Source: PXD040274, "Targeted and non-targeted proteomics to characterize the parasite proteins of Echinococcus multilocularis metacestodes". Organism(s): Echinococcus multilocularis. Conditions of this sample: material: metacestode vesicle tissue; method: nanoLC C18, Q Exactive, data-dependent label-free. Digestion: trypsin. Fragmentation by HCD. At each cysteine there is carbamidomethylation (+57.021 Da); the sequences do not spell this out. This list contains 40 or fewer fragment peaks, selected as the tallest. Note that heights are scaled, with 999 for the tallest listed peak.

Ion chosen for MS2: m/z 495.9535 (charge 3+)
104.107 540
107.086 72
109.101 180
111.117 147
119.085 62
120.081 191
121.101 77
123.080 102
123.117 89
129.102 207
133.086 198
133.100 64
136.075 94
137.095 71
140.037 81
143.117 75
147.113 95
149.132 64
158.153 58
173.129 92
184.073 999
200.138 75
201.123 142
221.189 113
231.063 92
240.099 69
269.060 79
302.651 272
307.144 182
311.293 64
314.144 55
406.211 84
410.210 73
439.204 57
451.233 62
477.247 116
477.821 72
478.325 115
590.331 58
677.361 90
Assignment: LGANAILGVSLAVCK
Probability correct: 0.90
Error: +0.1 ppm
Backbone bonds with an ion: 6 of 14
Protein: Enolase (EmuJ_000514200, A0A068Y6F2)
Precursor neutral mass: 1484.839 Da
Order not shown by the fragments: L1-V9
Interpreted peaks: 129.102 is y1-H2O, 143.117 is a2, 147.113 is y1, 307.144 is y2, 406.211 is y3, 410.210 is b5-NH3, 477.247 is y4, 590.331 is y5, 677.361 is y6